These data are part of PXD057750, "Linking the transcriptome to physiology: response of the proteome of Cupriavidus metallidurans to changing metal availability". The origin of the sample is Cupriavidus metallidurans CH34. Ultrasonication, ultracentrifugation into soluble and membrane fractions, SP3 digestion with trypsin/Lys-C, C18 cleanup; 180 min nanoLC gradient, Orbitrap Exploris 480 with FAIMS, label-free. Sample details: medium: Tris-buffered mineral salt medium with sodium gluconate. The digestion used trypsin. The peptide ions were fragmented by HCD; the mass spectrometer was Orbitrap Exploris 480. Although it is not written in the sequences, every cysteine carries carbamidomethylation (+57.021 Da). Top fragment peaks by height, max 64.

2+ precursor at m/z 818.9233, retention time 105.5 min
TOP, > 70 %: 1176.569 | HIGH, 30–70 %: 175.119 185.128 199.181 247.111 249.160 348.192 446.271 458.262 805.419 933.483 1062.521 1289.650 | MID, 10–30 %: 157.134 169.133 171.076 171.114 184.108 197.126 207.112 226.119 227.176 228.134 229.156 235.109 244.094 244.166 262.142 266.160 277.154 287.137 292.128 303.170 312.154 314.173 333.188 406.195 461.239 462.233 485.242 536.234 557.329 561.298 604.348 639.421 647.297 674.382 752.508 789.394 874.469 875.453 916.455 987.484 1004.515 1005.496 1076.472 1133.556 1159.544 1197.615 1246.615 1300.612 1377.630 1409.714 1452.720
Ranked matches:
  IAYLNEQMLDLSAR, 99%
Molecular formula: C71H117N19O23S; Calculated monoisotopic mass: 1635.8290 Da; Bonds covered: 11 of 13; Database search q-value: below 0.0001; Taxon: Cupriavidus metallidurans
Labelled peaks: 157.134 a2, 175.119 y1, 185.128 b2, 207.112 internal AY-CO, 228.134 internal LN, 235.109 internal AY, 244.094 internal NE, 249.160 internal YL-CO, 277.154 internal YL, 333.188 y3, 348.192 b3, 446.271 y4, 462.233 internal AYLN, 561.298 y5, 674.382 y6, 805.419 y7, 916.455 y8-NH3, 933.483 y8, 1062.521 y9, 1159.544 y10-NH3, 1176.569 y10, 1289.650 y11, 1452.720 y12